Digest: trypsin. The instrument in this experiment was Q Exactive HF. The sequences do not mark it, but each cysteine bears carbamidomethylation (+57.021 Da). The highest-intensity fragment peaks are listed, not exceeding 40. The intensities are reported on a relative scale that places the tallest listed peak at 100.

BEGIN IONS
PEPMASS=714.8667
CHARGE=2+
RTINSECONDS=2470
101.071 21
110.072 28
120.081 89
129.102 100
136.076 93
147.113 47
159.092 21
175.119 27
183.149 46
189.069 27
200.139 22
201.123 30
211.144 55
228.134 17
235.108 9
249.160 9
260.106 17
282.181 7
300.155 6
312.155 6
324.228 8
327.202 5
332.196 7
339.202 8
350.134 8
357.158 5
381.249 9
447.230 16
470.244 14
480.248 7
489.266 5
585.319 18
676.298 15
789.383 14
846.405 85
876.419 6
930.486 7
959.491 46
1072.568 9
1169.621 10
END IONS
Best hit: MGAPLIGINDSGGAR
Match confidence: very high, 99%
Competing matches: none
Intensity explained: 35%; Cleavages seen: 9 of 14; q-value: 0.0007; Stretches of unproven order: M1-G2, N9-D10, S11-A14
Fragment matches: y1 175.119, y5 447.230, y7 676.298, y8 789.383, y9 846.405, y10 959.491, y10 2+ 480.248, y11 1072.568, y12 1169.621, y12 2+ 585.319, b2 189.069, b3 260.106, b4 357.158, b5 470.244, int APL 282.181, int PLI 324.228, int GAPL 339.202, int PLIG 381.249